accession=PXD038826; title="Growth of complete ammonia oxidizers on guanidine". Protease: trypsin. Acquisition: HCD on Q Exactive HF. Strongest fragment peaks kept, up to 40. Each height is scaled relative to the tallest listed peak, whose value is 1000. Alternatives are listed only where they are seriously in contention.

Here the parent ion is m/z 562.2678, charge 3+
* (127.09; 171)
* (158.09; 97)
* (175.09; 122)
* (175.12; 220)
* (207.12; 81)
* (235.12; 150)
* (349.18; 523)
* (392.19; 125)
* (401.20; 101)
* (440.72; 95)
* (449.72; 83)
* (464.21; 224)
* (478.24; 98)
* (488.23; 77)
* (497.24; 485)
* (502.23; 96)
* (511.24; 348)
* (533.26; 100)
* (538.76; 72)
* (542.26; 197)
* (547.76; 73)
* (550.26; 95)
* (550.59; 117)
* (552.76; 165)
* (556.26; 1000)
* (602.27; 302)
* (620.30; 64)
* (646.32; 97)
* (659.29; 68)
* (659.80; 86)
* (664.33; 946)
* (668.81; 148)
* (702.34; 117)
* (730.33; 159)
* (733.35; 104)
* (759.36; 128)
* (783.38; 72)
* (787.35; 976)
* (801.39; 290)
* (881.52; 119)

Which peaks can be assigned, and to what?
175.12 y1 +R
349.18 y3 +SS
464.21 y4 +D
664.33 y6 +TV
801.39 y7 +H
401.20 y7^2
449.72 y8^2 +P
478.24 y9^2 +G
542.26 y11^2 +GA
602.27 b6
659.29 b7 +G
730.33 b8 +A
787.35 b9 +G
511.24 b11^2 +PH
668.81 b14^2 +TVD
158.09 y1-NH3
646.32 y6-H2O
783.38 y7-H2O
392.19 y7-H2O^2
440.72 y8-H2O^2
533.26 y11-H2O^2
733.35 y15-NH3^2
235.12 b5-H2O^2
502.23 b11-H2O^2
552.76 b12-H2O^2
659.80 b14-H2O^2
175.09 a2
702.34 a8
759.36 a9
556.26 precursor-H2O^3
550.26 int. PHTVD

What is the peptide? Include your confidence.
AMGRADGAGPHTVDSSR, probability 0.99

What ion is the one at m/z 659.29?
The annotation at m/z 659.29 is b7, which stands for the first 7 residues (AMGRADG), charge 1+.